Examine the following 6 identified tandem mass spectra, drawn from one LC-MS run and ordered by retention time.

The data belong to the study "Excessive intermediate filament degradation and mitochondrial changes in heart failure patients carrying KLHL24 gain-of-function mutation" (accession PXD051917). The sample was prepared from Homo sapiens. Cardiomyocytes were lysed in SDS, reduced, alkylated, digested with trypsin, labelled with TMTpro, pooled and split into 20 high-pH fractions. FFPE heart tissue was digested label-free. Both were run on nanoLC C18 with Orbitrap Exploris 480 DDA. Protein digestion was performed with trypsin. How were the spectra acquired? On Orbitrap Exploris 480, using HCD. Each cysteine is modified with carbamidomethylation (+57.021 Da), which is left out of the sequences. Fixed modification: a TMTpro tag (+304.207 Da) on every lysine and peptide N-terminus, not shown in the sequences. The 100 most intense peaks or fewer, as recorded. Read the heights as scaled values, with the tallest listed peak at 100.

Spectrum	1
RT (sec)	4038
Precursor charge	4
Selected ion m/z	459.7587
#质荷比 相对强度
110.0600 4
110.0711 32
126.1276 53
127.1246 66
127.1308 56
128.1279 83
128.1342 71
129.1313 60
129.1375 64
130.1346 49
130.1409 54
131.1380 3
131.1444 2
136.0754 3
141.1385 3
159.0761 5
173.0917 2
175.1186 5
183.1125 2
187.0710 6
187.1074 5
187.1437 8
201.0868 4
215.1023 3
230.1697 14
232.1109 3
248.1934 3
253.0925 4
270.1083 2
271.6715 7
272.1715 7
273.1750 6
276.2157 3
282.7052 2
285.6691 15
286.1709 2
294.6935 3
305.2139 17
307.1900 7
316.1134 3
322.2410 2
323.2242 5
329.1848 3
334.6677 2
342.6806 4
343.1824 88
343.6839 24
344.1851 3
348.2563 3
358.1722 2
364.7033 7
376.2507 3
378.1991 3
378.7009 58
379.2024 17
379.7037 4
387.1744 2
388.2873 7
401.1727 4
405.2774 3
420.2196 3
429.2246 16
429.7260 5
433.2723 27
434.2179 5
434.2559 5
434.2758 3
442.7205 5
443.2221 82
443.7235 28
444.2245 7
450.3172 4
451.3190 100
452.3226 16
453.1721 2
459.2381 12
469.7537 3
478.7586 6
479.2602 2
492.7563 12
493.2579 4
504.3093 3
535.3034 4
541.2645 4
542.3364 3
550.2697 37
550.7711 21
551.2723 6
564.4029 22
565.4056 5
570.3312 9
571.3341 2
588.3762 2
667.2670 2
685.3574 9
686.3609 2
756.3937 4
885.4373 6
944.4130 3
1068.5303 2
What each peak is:
* 110.0711 = immonium H
* 126.1276 = reporter ion
* 127.1246 = reporter ion
* 127.1308 = reporter ion
* 128.1279 = reporter ion
* 128.1342 = reporter ion
* 129.1313 = reporter ion
* 129.1375 = reporter ion
* 130.1346 = reporter ion
* 130.1409 = reporter ion
* 131.1380 = reporter ion
* 131.1444 = reporter ion
* 159.0761 = internal DA-CO
* 173.0917 = internal AT
* 187.0710 = internal DA
* 187.1074 = internal VD-CO
* 201.0868 = internal AE
* 215.1023 = internal VD
* 253.0925 = internal HD
* 282.7052 = y2++
* 285.6691 = b2++
* 286.1709 = b2++ isotope
* 305.2139 = intact tag
* 316.1134 = internal DAE
* 334.6677 = b3-NH3++
* 343.1824 = b3++
* 343.6839 = b3++ isotope
* 344.1851 = b3++ 2nd isotope
* 378.7009 = b4++
* 379.2024 = b4++ isotope
* 379.7037 = b4++ 2nd isotope
* 405.2774 = a1
* 433.2723 = b1
* 434.2179 = b5-H2O++
* 434.2758 = b1 isotope
* 443.2221 = b5++
* 443.7235 = b5++ isotope
* 444.2245 = b5++ 2nd isotope
* 451.3190 = y1
* 452.3226 = y1 isotope
* 453.1721 = internal HDAE
* 492.7563 = b6++
* 493.2579 = b6++ isotope
* 541.2645 = b7-H2O++
* 542.3364 = a2
* 550.2697 = b7++
* 550.7711 = b7++ isotope
* 551.2723 = b7++ 2nd isotope
* 564.4029 = y2
* 565.4056 = y2 isotope
* 570.3312 = b2
* 571.3341 = b2 isotope
* 685.3574 = b3
* 686.3609 = b3 isotope
* 756.3937 = b4
* 885.4373 = b5
Suggested sequence: QHDAEVDATLK at M+1
Confidence: 0.99
Other possibilities: none in contention
Modifications: only the fixed ones
Protein's organism: Homo sapiens
Observed mass: 1835.006 Da (M+1 peak)

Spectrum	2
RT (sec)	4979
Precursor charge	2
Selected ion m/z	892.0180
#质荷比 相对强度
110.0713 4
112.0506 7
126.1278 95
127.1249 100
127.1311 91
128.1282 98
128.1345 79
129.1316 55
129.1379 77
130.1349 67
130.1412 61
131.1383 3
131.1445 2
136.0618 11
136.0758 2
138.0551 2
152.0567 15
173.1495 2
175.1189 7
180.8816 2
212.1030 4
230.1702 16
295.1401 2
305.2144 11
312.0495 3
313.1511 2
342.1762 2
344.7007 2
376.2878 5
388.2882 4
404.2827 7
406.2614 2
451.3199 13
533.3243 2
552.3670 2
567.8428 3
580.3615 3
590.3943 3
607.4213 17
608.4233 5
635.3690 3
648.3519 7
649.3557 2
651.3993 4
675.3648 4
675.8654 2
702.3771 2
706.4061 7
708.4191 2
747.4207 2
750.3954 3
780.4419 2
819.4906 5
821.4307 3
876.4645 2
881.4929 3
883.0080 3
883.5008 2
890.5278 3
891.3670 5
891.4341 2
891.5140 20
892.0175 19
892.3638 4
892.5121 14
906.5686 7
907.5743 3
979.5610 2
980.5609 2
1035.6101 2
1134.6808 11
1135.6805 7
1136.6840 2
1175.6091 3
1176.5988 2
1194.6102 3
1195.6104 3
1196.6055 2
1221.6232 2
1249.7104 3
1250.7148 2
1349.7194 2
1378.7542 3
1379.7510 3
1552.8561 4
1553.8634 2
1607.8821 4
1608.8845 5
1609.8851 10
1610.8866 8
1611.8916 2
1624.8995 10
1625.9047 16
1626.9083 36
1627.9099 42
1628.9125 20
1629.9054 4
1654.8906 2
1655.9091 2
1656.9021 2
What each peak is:
* 126.1278 = reporter ion
* 127.1249 = reporter ion
* 127.1311 = reporter ion
* 128.1282 = reporter ion
* 128.1345 = reporter ion
* 129.1316 = reporter ion
* 129.1379 = reporter ion
* 130.1349 = reporter ion
* 130.1412 = reporter ion
* 131.1383 = reporter ion
* 131.1445 = reporter ion
* 305.2144 = intact tag
* 376.2878 = a1
* 404.2827 = b1
* 451.3199 = y1
* 533.3243 = b2
* 567.8428 = y7++
* 590.3943 = y2-NH3
* 607.4213 = y2
* 608.4233 = y2 isotope
* 648.3519 = b3
* 649.3557 = b3 isotope
* 747.4207 = b4
* 876.4645 = b5
* 883.0080 = precursor-NH3++
* 891.5140 = precursor++
* 892.0175 = precursor++ isotope
* 892.5121 = precursor++ 2nd isotope
* 906.5686 = y5
* 907.5743 = y5 isotope
* 1035.6101 = y6
* 1134.6808 = y7
* 1135.6805 = y7 isotope
* 1136.6840 = y7 2nd isotope
* 1175.6091 = b8
* 1249.7104 = y8
* 1250.7148 = y8 isotope
* 1378.7542 = y9
* 1379.7510 = y9 isotope
Suggested sequence: VEDVEALDRK at M+1
Confidence: 0.99
Other possibilities: none in contention
Modifications: only the fixed ones
Protein's organism: Homo sapiens
Observed mass: 1782.021 Da (M+1 peak)

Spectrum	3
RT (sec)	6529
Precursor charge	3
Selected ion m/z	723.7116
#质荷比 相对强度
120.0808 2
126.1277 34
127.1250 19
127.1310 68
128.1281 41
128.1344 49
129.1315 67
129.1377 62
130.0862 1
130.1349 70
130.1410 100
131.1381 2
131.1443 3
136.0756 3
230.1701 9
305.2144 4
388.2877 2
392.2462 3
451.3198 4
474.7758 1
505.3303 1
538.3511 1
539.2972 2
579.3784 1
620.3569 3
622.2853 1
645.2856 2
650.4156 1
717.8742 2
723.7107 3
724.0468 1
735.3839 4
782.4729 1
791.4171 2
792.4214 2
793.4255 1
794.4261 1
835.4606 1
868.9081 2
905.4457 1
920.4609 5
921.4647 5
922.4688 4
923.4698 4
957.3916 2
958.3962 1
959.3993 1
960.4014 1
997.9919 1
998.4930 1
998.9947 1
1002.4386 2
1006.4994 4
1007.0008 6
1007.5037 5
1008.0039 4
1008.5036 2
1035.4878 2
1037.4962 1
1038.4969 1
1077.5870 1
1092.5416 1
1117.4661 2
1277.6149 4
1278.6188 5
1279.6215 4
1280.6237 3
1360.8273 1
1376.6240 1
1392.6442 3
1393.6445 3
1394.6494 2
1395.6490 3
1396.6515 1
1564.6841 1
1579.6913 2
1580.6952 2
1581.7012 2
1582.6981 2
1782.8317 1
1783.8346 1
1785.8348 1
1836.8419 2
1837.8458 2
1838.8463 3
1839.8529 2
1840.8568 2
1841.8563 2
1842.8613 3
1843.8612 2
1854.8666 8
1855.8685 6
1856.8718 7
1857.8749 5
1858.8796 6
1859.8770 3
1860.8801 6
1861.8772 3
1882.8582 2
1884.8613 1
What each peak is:
* 126.1277 = reporter ion
* 127.1250 = reporter ion
* 127.1310 = reporter ion
* 128.1281 = reporter ion
* 128.1344 = reporter ion
* 129.1315 = reporter ion
* 129.1377 = reporter ion
* 130.1349 = reporter ion
* 130.1410 = reporter ion
* 131.1381 = reporter ion
* 131.1443 = reporter ion
* 136.0756 = immonium Y
* 305.2144 = intact tag
* 392.2462 = b1
* 451.3198 = y1
* 505.3303 = b2
* 539.2972 = y6++
* 579.3784 = y2
* 620.3569 = b3
* 650.4156 = y3
* 717.8742 = y9++
* 723.7107 = precursor+++
* 724.0468 = precursor+++ isotope
* 735.3839 = b4
* 1077.5870 = y6
* 1092.5416 = b7
Suggested sequence: SIDDLEDELYAQK with a sodium ion in place of a proton (+21.982 Da) (unlocalised)
Confidence: 0.90
Other possibilities: none in contention
Protein's organism: Homo sapiens
Observed mass: 2168.113 Da

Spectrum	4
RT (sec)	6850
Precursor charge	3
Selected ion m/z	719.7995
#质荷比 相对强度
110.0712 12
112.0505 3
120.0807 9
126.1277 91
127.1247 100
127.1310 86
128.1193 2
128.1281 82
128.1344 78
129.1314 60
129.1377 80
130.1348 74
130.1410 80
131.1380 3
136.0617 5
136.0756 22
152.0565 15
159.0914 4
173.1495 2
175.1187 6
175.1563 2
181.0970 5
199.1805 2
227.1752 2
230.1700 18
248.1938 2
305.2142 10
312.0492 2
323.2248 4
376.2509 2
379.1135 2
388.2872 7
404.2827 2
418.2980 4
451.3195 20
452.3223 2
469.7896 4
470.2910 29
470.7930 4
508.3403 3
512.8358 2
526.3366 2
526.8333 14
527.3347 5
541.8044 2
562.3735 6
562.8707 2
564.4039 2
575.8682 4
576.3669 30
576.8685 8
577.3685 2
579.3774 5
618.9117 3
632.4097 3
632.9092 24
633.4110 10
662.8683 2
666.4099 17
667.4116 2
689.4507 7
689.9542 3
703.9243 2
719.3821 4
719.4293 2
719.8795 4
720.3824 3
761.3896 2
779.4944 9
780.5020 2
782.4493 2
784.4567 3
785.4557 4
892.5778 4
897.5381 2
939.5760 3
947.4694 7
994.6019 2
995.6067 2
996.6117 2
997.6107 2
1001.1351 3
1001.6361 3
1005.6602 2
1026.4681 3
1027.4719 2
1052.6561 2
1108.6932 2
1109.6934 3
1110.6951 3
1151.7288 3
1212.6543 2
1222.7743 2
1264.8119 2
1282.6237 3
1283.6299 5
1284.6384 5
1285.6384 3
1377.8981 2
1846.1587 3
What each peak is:
* 126.1277 = reporter ion
* 127.1247 = reporter ion
* 127.1310 = reporter ion
* 128.1281 = reporter ion
* 128.1344 = reporter ion
* 129.1314 = reporter ion
* 129.1377 = reporter ion
* 130.1348 = reporter ion
* 130.1410 = reporter ion
* 131.1380 = reporter ion
* 305.2142 = intact tag
* 451.3195 = y1
* 452.3223 = y1 isotope
* 470.2910 = b3++
* 470.7930 = b3++ isotope
* 526.8333 = b4++
* 527.3347 = b4++ isotope
* 576.3669 = b5++
* 576.8685 = b5++ isotope
* 577.3685 = b5++ 2nd isotope
* 579.3774 = y2
* 632.9092 = b6++
* 633.4110 = b6++ isotope
* 666.4099 = y3
* 667.4116 = y3 isotope
* 689.4507 = b7++
* 689.9542 = b7++ isotope
* 779.4944 = y4
* 780.5020 = y4 isotope
* 892.5778 = y5
* 939.5760 = b3
* 1005.6602 = y6
* 1052.6561 = b4
* 1151.7288 = b5
* 1264.8119 = b6
* 1377.8981 = b7
Suggested sequence: KSDIVLLLSQK at M+1
Confidence: 0.99
Other possibilities: none in contention
Modifications: only the fixed ones
Protein's organism: Homo sapiens
Observed mass: 2156.377 Da (M+1 peak)

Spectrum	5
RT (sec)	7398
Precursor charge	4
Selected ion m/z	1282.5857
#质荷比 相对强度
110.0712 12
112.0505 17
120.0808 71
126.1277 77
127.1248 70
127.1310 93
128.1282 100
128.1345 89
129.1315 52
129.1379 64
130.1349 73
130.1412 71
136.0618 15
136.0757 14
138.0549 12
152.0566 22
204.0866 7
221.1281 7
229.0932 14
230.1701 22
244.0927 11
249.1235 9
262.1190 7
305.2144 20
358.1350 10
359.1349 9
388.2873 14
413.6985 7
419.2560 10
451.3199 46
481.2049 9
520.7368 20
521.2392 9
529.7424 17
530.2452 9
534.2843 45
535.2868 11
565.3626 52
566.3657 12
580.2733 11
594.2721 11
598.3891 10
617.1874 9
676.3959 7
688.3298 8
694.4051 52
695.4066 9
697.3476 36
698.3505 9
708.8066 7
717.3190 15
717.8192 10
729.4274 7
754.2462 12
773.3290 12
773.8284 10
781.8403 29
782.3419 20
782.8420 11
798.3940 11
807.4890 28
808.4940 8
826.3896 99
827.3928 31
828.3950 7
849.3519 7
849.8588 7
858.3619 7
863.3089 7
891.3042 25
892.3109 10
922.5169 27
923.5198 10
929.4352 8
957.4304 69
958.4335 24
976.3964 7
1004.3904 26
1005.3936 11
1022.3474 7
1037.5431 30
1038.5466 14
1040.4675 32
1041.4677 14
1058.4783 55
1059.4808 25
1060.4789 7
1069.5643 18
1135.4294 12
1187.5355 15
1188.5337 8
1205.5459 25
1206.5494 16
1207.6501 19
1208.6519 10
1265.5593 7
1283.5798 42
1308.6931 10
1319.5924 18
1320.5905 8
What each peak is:
* 110.0712 = immonium H
* 120.0808 = immonium F
* 126.1277 = reporter ion
* 127.1248 = reporter ion
* 127.1310 = reporter ion
* 128.1282 = reporter ion
* 128.1345 = reporter ion
* 129.1315 = reporter ion
* 129.1379 = reporter ion
* 130.1349 = reporter ion
* 130.1412 = reporter ion
* 136.0757 = immonium Y
* 221.1281 = internal TF-CO
* 229.0932 = internal NN
* 244.0927 = internal NE
* 249.1235 = internal TF
* 262.1190 = internal FN
* 305.2144 = intact tag
* 358.1350 = internal NNE
* 419.2560 = b1
* 451.3199 = y1
* 534.2843 = b2
* 535.2868 = b2 isotope
* 565.3626 = y2
* 566.3657 = y2 isotope
* 617.1874 = internal PCEDD
* 676.3959 = y3-H2O
* 688.3298 = internal PTVQFD
* 694.4051 = y3
* 695.4066 = y3 isotope
* 697.3476 = b3
* 698.3505 = b3 isotope
* 754.2462 = internal PCEDDH
* 798.3940 = a4
* 807.4890 = y4
* 808.4940 = y4 isotope
* 826.3896 = b4
* 827.3928 = b4 isotope
* 828.3950 = b4 2nd isotope
* 922.5169 = y5
* 923.5198 = y5 isotope
* 929.4352 = a5
* 957.4304 = b5
* 958.4335 = b5 isotope
* 1037.5431 = y6
* 1038.5466 = y6 isotope
* 1040.4675 = b6-H2O
* 1041.4677 = b6-H2O isotope
* 1058.4783 = b6
* 1059.4808 = b6 isotope
* 1060.4789 = b6 2nd isotope
* 1187.5355 = b7-H2O
* 1188.5337 = b7-H2O isotope
* 1205.5459 = b7
* 1206.5494 = b7 isotope
* 1207.6501 = y8
* 1208.6519 = y8 isotope
* 1308.6931 = y9
* 1319.5924 = b8
* 1320.5905 = b8 isotope
Suggested sequence: NDYEMTFNNETSVMPCEDDHHLPTVQFDFTGIDDLENK at M+1
Confidence: 0.95
Other possibilities: none in contention
Modifications: only the fixed ones
Protein's organism: Homo sapiens
Observed mass: 5126.314 Da (M+1 peak)

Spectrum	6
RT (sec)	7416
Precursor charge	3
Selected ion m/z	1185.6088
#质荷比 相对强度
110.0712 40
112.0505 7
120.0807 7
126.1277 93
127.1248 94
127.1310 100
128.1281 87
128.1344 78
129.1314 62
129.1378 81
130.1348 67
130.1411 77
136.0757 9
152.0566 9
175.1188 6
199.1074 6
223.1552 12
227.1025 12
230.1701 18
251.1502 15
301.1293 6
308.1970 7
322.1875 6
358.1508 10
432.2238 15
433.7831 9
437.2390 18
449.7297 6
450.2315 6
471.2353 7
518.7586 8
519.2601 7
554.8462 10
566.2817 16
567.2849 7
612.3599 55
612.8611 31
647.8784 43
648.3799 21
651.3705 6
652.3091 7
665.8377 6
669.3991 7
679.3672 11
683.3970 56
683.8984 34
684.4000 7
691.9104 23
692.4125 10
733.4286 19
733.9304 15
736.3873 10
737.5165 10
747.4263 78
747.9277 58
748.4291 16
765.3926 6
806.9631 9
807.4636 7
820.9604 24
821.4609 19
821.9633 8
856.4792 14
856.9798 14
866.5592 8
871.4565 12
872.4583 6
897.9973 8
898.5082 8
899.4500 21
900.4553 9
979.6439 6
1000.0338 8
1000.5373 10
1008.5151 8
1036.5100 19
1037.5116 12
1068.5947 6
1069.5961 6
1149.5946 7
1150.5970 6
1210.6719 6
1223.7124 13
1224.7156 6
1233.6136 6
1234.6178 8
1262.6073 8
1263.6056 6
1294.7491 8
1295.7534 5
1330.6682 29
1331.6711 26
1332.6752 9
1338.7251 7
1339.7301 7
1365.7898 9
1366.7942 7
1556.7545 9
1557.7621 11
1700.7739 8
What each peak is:
* 110.0712 = immonium H
* 120.0807 = immonium F
* 126.1277 = reporter ion
* 127.1248 = reporter ion
* 127.1310 = reporter ion
* 128.1281 = reporter ion
* 128.1344 = reporter ion
* 129.1314 = reporter ion
* 129.1378 = reporter ion
* 130.1348 = reporter ion
* 130.1411 = reporter ion
* 136.0757 = immonium Y
* 199.1074 = internal PE-CO
* 223.1552 = internal HI-CO
* 227.1025 = internal PE
* 251.1502 = internal HI
* 301.1293 = internal YH
* 308.1970 = internal PPL
* 358.1508 = internal GYH
* 432.2238 = y3
* 433.7831 = b2++
* 437.2390 = internal EPPL
* 471.2353 = internal LGYH
* 554.8462 = b4++
* 566.2817 = internal PPLEE
* 567.2849 = internal PPLEE isotope
* 612.3599 = b5++
* 612.8611 = b5++ isotope
* 647.8784 = b6++
* 648.3799 = b6++ isotope
* 652.3091 = y5
* 665.8377 = y11++
* 679.3672 = internal PPLEEL
* 683.3970 = b7++
* 683.8984 = b7++ isotope
* 684.4000 = b7++ 2nd isotope
* 737.5165 = b1
* 747.4263 = b8++
* 747.9277 = b8++ isotope
* 748.4291 = b8++ 2nd isotope
* 765.3926 = y6
* 820.9604 = b9++
* 821.4609 = b9++ isotope
* 821.9633 = b9++ 2nd isotope
* 856.4792 = b10++
* 856.9798 = b10++ isotope
* 866.5592 = b2
* 897.9973 = b11-H2O++
* 979.6439 = b3
* 1000.0338 = b13++
* 1000.5373 = b13++ isotope
* 1223.7124 = b5
* 1224.7156 = b5 isotope
* 1233.6136 = y10
* 1234.6178 = y10 isotope
* 1294.7491 = b6
* 1295.7534 = b6 isotope
* 1330.6682 = y11
* 1331.6711 = y11 isotope
* 1332.6752 = y11 2nd isotope
* 1365.7898 = b7
* 1366.7942 = b7 isotope
* 1556.7545 = y13
* 1557.7621 = y13 isotope
Suggested sequence: KEIEDAAQFATADPEPPLEELGYHIY
Confidence: 0.99
Other possibilities: none in contention
Modifications: only the fixed ones
Mass error: -1.9 ppm
Protein's organism: Homo sapiens
Observed mass: 3553.805 Da
Peptide ends: one end was not made by the enzyme